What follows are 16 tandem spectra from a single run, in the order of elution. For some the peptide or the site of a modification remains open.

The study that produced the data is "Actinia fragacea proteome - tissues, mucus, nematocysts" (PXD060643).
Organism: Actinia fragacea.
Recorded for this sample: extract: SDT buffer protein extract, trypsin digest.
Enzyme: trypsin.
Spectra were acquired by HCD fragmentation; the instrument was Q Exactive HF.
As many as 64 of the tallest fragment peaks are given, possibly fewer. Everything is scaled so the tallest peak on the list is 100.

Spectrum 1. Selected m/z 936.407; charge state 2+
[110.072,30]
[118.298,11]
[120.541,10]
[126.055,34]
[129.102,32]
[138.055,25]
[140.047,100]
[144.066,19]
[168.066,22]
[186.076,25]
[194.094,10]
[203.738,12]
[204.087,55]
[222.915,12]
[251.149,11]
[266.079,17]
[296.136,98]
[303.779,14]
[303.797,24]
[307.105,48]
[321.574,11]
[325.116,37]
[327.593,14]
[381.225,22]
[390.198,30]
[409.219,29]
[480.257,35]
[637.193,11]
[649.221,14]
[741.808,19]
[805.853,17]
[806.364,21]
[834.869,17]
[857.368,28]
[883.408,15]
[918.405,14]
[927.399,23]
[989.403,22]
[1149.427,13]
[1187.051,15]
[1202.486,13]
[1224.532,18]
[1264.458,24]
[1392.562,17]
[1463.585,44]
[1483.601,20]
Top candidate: TGHIAKDC(cam)PEDEEKGGD(me) (0.85)
Share of listed intensity explained: 43%
Assigned peaks:
* 296.136 = b_3
* 1463.585 = y_13
* 480.257 = b_5
* 390.198 = y_4
* 110.072 = immonium H
* 409.219 = b_4
* 857.368 = y_15++
* 1264.458 = y_11
* 927.399 = parent-H2O++
* 381.225 = a_4
* 989.403 = y_9
* 741.808 = b_13++
* 1224.532 = b_11
* 1392.562 = y_12
* 805.853 = b_14++
* 883.408 = b_8
* 1149.427 = y_10
* 251.149 = int(HI)

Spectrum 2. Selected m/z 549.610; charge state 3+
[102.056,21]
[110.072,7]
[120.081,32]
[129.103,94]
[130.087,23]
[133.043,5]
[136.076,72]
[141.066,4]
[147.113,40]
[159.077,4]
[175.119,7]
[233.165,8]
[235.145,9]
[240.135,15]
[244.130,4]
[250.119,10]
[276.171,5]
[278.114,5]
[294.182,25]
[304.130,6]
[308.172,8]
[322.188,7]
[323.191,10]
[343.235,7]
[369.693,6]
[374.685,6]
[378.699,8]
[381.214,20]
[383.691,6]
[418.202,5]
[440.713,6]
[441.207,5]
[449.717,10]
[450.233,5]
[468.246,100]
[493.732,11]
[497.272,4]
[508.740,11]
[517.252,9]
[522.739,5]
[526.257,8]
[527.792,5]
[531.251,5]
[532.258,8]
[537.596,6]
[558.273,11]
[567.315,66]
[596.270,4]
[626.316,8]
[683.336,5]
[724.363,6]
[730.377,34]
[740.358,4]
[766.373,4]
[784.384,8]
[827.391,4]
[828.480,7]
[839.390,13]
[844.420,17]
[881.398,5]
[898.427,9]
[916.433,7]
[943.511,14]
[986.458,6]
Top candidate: none found

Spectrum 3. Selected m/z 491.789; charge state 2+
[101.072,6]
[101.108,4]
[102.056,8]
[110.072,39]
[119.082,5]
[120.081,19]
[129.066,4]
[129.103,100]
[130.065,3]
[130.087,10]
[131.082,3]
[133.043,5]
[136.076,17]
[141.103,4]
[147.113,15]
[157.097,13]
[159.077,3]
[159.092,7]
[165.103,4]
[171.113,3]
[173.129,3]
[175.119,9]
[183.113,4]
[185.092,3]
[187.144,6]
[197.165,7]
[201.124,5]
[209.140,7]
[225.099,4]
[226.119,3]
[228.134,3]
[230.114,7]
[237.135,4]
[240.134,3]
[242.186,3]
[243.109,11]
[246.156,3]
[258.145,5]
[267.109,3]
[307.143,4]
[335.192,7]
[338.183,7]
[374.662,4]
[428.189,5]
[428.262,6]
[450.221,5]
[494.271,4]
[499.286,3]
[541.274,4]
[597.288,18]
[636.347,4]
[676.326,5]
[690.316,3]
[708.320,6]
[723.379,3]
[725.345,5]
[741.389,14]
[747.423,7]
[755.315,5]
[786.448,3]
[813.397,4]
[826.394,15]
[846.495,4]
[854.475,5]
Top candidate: KISIINAHS (0.85)
Share of listed intensity explained: 19%
Assigned peaks:
* 110.072 = immonium H
* 741.389 = y_7
* 243.109 = y_2
* 854.475 = y_8
* 428.189 = y_4
* 101.108 = a_1
* 225.099 = y_2-H2O
* 541.274 = y_5
* 636.347 = y_6-H2O
* 242.186 = b_2
* 723.379 = y_7-H2O

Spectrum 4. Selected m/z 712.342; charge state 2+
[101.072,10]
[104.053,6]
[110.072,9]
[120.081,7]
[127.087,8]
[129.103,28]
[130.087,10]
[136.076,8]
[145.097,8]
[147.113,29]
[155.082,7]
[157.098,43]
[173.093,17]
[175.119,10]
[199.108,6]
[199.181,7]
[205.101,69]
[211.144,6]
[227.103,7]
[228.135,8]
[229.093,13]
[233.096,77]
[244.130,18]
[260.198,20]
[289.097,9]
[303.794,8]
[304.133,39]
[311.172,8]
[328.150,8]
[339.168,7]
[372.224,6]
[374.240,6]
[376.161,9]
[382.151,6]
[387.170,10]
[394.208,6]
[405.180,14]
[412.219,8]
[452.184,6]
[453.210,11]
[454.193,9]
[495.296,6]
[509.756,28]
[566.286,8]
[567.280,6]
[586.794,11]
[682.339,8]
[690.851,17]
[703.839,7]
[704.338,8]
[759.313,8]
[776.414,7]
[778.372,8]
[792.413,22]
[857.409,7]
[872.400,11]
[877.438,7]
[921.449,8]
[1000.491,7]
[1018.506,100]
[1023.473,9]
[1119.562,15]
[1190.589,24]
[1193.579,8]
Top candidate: TMATPETSQSEIK at M+1 (0.99)
Share of listed intensity explained: 62%
Assigned peaks:
* 1018.506 = y_9
* 233.096 = b_2
* 205.101 = a_2
* 304.133 = b_3
* 147.113 = y_1
* 509.756 = y_9++
* 129.103 = y_1-H2O
* 1190.589 = y_11
* 792.413 = y_7
* 260.198 = y_2
* 173.093 = int(AT)
* 1119.562 = y_10
* 405.180 = b_4
* 586.794 = y_11-H2O++
* 101.072 = immonium Q
* 130.087 = y_1-NH3
* 387.170 = b_4-H2O
* 328.150 = int(TPE)
* 921.449 = y_8
* 145.097 = int(AT-CO)
* 227.103 = int(PE)
* 1000.491 = y_9-H2O
* 155.082 = int(AT-H2O)
* 199.108 = int(TP)
* 104.053 = immonium M

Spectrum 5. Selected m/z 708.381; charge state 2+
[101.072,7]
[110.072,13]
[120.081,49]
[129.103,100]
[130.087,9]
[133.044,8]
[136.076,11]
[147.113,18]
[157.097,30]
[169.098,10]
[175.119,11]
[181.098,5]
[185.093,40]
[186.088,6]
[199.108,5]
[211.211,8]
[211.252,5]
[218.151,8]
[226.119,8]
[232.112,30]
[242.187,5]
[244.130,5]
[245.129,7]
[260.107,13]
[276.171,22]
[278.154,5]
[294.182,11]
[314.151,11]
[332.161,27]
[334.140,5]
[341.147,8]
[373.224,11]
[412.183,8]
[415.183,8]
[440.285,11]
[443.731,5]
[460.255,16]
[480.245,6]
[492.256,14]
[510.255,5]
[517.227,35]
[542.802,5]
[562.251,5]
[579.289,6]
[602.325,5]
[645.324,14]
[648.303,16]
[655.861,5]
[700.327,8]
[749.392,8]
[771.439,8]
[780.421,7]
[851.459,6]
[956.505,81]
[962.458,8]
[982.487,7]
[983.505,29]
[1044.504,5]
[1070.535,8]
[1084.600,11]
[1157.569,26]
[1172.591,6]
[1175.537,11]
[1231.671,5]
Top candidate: SPFKPTIKPAGDAS (0.85)
Share of listed intensity explained: 42%
Assigned peaks:
* 956.505 = y_10
* 120.081 = immonium F
* 185.093 = b_2
* 517.227 = y_6
* 157.097 = a_2
* 332.161 = b_3
* 460.255 = b_4
* 645.324 = y_7
* 440.285 = int(KPTI)
* 1084.600 = y_11
* 314.151 = b_3-H2O
* 373.224 = int(PFK)
* 412.183 = int(PAGDA)
* 226.119 = int(PAG)
* 341.147 = int(PAGD)
* 771.439 = b_7
* 542.802 = y_11++
* 1231.671 = y_12
* 655.861 = b_13++

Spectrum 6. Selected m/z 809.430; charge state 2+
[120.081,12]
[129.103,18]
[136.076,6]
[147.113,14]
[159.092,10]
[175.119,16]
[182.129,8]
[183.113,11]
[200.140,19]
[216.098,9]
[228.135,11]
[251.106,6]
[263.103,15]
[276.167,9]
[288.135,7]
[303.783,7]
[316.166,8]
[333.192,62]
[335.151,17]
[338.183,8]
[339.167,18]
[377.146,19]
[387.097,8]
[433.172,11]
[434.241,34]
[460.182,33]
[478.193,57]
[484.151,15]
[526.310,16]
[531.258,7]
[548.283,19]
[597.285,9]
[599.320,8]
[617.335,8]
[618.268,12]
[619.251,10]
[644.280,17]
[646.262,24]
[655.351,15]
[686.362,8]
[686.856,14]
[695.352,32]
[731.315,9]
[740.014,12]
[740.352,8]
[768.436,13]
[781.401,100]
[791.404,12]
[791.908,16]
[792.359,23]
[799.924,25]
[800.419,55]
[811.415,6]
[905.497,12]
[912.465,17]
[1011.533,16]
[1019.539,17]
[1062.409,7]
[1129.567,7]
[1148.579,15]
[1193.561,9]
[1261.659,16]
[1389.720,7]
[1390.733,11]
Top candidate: QVQLENHLEHLTR at M+1 (0.99)
Share of listed intensity explained: 28%
Assigned peaks:
* 800.419 = parent-NH3++
* 799.924 = parent-H2O++
* 200.140 = a_2
* 339.167 = b_3-NH3
* 1019.539 = y_8
* 526.310 = y_4
* 1261.659 = y_10
* 175.119 = y_1
* 655.351 = y_5
* 1148.579 = y_9
* 686.856 = y_11-NH3++
* 768.436 = y_6
* 905.497 = y_7
* 228.135 = b_2
* 1390.733 = y_11 isotope
* 276.167 = y_2
* 686.362 = y_11-H2O++
* 338.183 = b_3-H2O
* 1389.720 = y_11

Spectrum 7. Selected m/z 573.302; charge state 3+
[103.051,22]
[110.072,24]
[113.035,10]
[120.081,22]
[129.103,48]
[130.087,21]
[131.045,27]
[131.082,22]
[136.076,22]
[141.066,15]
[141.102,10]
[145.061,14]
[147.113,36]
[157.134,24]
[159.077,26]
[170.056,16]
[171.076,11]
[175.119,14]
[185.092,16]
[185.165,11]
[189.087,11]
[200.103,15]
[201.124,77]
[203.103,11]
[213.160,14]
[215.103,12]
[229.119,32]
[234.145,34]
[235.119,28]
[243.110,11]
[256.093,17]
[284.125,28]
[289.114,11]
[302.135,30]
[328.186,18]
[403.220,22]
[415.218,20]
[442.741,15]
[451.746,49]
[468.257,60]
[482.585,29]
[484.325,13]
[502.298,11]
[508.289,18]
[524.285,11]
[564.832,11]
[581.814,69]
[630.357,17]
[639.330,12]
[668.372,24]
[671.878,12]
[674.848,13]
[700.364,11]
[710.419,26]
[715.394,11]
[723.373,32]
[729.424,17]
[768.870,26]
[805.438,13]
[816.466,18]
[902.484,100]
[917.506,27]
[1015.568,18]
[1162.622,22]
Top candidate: (carb)-SGTSDVILPHTVPHSK (0.90)
Share of listed intensity explained: 46%
Assigned peaks:
* 902.484 = y_8
* 468.257 = y_4
* 451.746 = y_8++
* 129.103 = y_1-H2O
* 147.113 = y_1
* 234.145 = y_2
* 302.135 = int(SDV)
* 284.125 = int(SDV-H2O)
* 131.045 = b_1
* 668.372 = y_6
* 110.072 = immonium H
* 103.051 = a_1
* 403.220 = y_7++
* 130.087 = y_1-NH3
* 415.218 = int(SDVI)
* 1015.568 = y_9
* 508.289 = y_9++
* 328.186 = int(DVI)
* 170.056 = b_2-H2O
* 442.741 = y_8-H2O++
* 805.438 = y_7
* 671.878 = y_12++
* 289.114 = b_3
* 715.394 = y_13++
* 564.832 = y_10++

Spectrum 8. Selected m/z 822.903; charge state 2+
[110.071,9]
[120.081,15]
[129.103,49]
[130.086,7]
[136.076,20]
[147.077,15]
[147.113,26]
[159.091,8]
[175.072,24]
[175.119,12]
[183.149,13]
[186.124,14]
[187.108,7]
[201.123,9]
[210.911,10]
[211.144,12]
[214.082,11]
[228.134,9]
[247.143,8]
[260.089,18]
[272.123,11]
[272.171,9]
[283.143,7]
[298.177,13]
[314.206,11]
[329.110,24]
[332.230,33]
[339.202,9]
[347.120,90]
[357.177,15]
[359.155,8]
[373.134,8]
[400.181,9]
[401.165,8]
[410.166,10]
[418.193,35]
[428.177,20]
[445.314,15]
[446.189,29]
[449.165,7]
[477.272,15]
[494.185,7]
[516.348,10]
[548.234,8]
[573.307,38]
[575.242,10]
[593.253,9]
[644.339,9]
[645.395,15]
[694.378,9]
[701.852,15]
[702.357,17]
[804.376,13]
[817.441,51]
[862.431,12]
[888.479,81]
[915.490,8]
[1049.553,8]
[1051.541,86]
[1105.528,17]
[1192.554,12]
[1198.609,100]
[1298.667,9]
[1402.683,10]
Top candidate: SSGDVFYAGDEAIGKK at M+1 (0.99)
Share of listed intensity explained: 68%
Assigned peaks:
* 1198.609 = y_11
* 347.120 = b_4
* 1051.541 = y_10
* 888.479 = y_9
* 817.441 = y_8
* 129.103 = y_1-H2O
* 418.193 = a_5
* 332.230 = y_3
* 446.189 = b_5
* 147.113 = y_1
* 175.072 = b_2
* 329.110 = b_4-H2O
* 136.076 = immonium Y
* 428.177 = b_5-H2O
* 260.089 = int(SGD)
* 120.081 = immonium F
* 645.395 = y_6
* 445.314 = y_4
* 147.077 = a_2
* 186.124 = int(GK)
* 272.123 = int(GDV)
* 214.082 = b_3-H2O
* 575.242 = b_6-H2O
* 516.348 = y_5
* 593.253 = b_6
* 373.134 = int(AGDE)
* 359.155 = int(SGDV)
* 247.143 = int(VF)
* 130.086 = y_1-NH3

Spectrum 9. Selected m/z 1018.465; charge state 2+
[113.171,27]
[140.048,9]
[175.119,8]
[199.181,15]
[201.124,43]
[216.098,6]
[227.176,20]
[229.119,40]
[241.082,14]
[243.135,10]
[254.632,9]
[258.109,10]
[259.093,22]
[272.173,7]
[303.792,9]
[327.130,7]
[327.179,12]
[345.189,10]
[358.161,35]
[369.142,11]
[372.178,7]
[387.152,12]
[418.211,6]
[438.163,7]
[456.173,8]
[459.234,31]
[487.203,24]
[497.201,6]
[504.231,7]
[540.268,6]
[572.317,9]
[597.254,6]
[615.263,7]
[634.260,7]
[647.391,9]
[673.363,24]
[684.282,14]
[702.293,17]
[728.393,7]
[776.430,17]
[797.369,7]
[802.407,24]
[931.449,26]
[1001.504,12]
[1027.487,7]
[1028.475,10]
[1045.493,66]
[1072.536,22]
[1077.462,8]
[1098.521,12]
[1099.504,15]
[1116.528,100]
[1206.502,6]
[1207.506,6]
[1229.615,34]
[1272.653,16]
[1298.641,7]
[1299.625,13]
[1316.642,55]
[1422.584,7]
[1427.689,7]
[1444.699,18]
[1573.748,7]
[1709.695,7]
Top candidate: LLVGTESEESQDLHEDHP at M+1 (0.90)
Share of listed intensity explained: 9%
Assigned peaks:
* 227.176 = b_2
* 199.181 = a_2
* 1077.462 = y_9
* 1422.584 = y_12
* 1709.695 = y_15
* 1027.487 = b_10-H2O
* 634.260 = y_5
* 497.201 = y_4
* 1207.506 = y_10 isotope
* 1206.502 = y_10

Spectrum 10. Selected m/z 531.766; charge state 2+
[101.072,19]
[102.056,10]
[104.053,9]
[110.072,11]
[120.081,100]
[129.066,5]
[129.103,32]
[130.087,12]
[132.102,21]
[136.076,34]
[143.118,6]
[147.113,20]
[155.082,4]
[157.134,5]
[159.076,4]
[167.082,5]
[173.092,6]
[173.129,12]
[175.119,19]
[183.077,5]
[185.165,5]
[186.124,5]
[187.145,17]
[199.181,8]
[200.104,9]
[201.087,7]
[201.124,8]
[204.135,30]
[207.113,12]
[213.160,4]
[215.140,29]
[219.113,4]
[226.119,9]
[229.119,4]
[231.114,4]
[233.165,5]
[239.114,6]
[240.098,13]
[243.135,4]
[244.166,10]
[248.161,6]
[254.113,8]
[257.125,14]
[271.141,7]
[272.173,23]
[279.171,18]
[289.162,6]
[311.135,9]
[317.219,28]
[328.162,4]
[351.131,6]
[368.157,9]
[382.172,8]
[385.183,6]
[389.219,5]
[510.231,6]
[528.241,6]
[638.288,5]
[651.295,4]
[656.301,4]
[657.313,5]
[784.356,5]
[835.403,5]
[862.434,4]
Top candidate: EAAQQQQFI (0.99)
Share of listed intensity explained: 35%
Assigned peaks:
* 120.081 = immonium F
* 132.102 = y_1
* 101.072 = immonium Q
* 279.171 = y_2
* 102.056 = a_1
* 382.172 = b_4-H2O
* 254.113 = b_3-H2O
* 271.141 = int(AAQ)
* 201.087 = b_2
* 173.092 = a_2
* 528.241 = b_5
* 385.183 = int(QQQ)
* 510.231 = b_5-H2O
* 638.288 = b_6-H2O
* 784.356 = b_7
* 389.219 = y_3-H2O
* 183.077 = b_2-H2O
* 328.162 = int(AQQ)
* 656.301 = b_6
* 862.434 = y_7

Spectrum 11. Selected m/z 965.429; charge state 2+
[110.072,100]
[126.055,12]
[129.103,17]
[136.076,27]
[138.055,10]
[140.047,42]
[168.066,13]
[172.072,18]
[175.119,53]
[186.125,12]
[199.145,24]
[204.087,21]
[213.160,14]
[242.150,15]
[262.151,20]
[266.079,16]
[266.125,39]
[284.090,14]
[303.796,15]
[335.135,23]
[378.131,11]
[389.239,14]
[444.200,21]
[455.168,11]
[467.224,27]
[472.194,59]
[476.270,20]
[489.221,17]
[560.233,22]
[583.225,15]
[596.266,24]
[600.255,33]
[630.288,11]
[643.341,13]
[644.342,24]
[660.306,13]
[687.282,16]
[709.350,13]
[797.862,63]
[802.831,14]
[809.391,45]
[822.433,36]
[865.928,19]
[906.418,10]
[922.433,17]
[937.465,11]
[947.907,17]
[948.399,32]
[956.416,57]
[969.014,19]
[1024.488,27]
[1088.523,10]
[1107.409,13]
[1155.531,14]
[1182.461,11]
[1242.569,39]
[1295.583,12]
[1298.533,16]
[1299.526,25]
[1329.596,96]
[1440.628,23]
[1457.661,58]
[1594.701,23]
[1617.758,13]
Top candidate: NGYHQSSMSN(deam)IIEYER at M+1 (0.90)
Share of listed intensity explained: 59%
Assigned peaks:
* 110.072 = immonium H
* 1329.596 = y_11
* 797.862 = y_13++
* 472.194 = b_4
* 1457.661 = y_12
* 956.416 = parent-NH3++
* 175.119 = y_1
* 1242.569 = y_10
* 266.125 = int(HQ)
* 822.433 = y_6
* 600.255 = b_5
* 1024.488 = y_8
* 136.076 = immonium Y
* 467.224 = y_3
* 596.266 = y_4
* 1440.628 = y_12-NH3
* 1594.701 = y_13
* 335.135 = b_3
* 444.200 = a_4
* 172.072 = b_2
* 687.282 = b_6
* 583.225 = b_5-NH3
* 1155.531 = y_9
* 1107.409 = b_10
* 709.350 = y_5
* 937.465 = y_7
* 455.168 = b_4-NH3

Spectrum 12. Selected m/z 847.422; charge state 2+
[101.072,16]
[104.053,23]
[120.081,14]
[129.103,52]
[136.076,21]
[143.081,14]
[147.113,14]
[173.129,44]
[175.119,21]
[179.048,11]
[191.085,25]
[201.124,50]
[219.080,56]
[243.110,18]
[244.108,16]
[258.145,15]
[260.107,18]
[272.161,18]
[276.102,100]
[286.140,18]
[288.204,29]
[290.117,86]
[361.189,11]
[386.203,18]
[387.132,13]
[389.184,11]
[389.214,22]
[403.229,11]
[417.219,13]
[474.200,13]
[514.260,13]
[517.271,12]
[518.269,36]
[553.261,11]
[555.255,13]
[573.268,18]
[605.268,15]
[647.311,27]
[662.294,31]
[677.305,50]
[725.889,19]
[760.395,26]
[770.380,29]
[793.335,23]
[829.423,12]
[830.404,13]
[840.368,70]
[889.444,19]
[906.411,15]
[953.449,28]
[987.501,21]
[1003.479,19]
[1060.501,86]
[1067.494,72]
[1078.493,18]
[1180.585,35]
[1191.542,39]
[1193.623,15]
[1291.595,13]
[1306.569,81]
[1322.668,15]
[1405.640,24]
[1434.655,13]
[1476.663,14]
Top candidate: LQSGEVTAIMGPSGC(cam)GK at M+2 (0.70)
Assigned peaks:
* 1060.501 = y_11-H2O
* 129.103 = y_1-H2O
* 662.294 = y_7
* 793.335 = y_8
* 104.053 = immonium M
* 386.203 = b_4
* 1078.493 = y_11
* 101.072 = immonium Q
* 605.268 = y_6
* 906.411 = y_9
* 147.113 = y_1

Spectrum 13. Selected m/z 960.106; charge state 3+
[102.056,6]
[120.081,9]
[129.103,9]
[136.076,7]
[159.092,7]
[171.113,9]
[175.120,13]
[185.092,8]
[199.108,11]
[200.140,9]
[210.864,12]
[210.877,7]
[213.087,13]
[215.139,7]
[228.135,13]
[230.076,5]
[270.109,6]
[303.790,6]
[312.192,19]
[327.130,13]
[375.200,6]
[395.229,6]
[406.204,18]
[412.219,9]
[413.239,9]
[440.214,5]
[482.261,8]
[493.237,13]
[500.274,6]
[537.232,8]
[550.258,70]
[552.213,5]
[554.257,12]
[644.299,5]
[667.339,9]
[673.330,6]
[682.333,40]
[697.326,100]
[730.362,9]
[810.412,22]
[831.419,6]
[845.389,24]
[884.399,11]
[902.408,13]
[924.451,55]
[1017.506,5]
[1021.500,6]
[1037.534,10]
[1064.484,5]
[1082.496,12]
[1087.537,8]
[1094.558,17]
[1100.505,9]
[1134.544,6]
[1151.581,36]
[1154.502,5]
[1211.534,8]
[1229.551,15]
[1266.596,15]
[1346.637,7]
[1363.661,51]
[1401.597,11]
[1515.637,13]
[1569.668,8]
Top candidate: unknown

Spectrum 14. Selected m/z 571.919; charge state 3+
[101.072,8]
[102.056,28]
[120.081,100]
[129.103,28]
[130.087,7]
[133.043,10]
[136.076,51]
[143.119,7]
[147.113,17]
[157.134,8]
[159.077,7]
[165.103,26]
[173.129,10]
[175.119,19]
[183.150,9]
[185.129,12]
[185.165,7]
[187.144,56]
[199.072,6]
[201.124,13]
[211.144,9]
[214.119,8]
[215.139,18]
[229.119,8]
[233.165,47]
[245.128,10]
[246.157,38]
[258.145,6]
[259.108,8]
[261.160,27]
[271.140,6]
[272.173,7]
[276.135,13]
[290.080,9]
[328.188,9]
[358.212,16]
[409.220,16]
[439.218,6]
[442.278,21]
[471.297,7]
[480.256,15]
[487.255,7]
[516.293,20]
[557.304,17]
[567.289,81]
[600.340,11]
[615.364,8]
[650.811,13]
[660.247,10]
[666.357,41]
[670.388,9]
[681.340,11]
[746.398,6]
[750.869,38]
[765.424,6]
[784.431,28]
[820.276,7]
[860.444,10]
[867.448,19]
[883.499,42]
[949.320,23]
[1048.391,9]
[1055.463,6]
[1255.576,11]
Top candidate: C(pyrocam)KDC(cam)LC(cam)EVVSAYAR (0.70)
Assigned peaks:
* 567.289 = y_5
* 136.076 = immonium Y
* 666.357 = y_6
* 246.157 = y_2
* 102.056 = immonium E
* 949.320 = b_7
* 175.119 = y_1
* 409.220 = y_3
* 480.256 = y_4
* 133.043 = immonium C(cam)
* 660.247 = b_5
* 328.188 = int(EVV)
* 1048.391 = b_8
* 820.276 = b_6
* 765.424 = y_7
* 258.145 = int(VSA)

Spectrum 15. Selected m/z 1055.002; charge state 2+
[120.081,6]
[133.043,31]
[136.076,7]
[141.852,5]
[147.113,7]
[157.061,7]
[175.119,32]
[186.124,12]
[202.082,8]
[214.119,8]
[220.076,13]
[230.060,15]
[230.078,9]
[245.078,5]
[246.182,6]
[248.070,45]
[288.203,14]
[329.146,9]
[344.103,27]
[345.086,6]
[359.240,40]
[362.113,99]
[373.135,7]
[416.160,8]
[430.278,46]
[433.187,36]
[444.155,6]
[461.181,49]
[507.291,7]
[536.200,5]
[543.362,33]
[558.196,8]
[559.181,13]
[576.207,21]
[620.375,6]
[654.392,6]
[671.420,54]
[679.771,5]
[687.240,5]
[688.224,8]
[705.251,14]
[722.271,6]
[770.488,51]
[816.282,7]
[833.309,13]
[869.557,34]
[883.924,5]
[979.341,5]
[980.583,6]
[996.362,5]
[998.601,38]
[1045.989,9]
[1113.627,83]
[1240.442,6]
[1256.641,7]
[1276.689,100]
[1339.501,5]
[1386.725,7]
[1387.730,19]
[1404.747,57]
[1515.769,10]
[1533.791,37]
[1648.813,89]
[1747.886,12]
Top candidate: DNINEHEDSYASILNFVK at M+1 (0.40); or MADTTLVYEGC(cam)NYFRLR (0.15)
Assigned peaks (first sequence):
* 230.078 = b_2
* 1045.989 = parent-NH3++
* 202.082 = a_2
* 136.076 = immonium Y
* 1256.641 = y_11
* 147.113 = y_1
* 507.291 = y_4
* 120.081 = immonium F
* 620.375 = y_5
* 246.182 = y_2
* 679.771 = b_12-NH3++

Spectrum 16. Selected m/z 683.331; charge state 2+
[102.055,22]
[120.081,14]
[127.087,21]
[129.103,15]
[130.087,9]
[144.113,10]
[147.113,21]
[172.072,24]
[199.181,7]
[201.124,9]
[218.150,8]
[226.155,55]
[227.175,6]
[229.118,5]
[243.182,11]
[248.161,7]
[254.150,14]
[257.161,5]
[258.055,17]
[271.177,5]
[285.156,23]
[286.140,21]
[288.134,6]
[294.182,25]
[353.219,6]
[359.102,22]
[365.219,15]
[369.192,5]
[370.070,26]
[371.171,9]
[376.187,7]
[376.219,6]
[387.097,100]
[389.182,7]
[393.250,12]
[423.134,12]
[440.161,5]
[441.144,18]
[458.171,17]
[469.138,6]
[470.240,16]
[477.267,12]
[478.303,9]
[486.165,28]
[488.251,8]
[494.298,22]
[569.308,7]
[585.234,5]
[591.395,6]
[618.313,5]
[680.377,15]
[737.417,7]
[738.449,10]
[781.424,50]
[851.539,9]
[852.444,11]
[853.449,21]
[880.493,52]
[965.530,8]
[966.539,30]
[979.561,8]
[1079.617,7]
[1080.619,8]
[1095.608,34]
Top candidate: C(cam)N(-nh3)EVVTWTVFK (0.75)
Assigned peaks:
* 387.097 = b_3
* 880.493 = y_7
* 781.424 = y_6
* 486.165 = b_4
* 370.070 = b_3-NH3
* 294.182 = y_2
* 102.055 = immonium E
* 494.298 = y_4
* 359.102 = a_3
* 147.113 = y_1
* 258.055 = b_2
* 458.171 = a_4
* 680.377 = y_5
* 129.103 = y_1-H2O
* 120.081 = immonium F
* 477.267 = y_4-NH3
* 393.250 = y_3
* 371.171 = int(TWT-H2O)
* 201.124 = int(VT)
* 130.087 = y_1-NH3
* 488.251 = int(VTWT)
* 979.561 = y_8
* 389.182 = int(TWT)
* 469.138 = b_4-NH3
* 376.219 = y_3-NH3
* 288.134 = int(TW)
* 229.118 = int(EV)
* 585.234 = b_5